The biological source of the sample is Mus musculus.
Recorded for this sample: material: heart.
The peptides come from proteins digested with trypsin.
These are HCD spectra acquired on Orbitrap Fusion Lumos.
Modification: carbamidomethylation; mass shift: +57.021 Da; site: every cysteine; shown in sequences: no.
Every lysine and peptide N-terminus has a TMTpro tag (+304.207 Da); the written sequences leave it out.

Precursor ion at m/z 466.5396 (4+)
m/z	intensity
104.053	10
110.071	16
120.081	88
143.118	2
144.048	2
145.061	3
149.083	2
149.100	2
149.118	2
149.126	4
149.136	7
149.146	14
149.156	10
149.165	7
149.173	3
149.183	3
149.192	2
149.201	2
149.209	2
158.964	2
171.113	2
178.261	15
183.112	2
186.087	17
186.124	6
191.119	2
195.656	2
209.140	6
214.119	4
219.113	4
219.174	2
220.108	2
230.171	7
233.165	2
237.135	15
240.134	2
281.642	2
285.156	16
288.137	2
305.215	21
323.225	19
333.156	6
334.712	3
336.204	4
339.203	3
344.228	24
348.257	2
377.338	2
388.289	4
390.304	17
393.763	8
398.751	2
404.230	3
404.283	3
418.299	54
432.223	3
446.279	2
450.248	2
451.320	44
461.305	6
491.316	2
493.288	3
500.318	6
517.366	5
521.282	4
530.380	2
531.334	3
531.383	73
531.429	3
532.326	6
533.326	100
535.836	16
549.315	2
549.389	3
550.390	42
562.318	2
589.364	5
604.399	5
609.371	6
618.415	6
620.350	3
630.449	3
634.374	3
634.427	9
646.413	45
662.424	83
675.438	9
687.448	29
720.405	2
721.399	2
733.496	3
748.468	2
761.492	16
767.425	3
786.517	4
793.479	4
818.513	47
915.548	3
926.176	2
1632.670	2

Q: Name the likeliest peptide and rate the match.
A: LDLFANVVHVK
How sure: 99%

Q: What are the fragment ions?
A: 451.320 y1, 550.390 y2, 687.448 y3, 344.228 y3²⁺, 786.517 y4, 393.763 y4²⁺, 500.318 y6²⁺, 535.836 y7²⁺, 609.371 y8²⁺, 418.299 b1, 533.326 b2, 646.413 b3, 793.479 b4, 390.304 a1, 618.415 a3, 186.087 int AN, 186.124 int NV-CO, 191.119 int FA-CO, 209.140 int VH-CO, 214.119 int NV, 219.113 int FA, 237.135 int VH, 285.156 int ANV, 333.156 int FAN, 336.204 int VVH, 432.223 int FANV, 450.248 int NVVH, 110.071 imm H, 120.081 imm F, 305.215 cleaved tag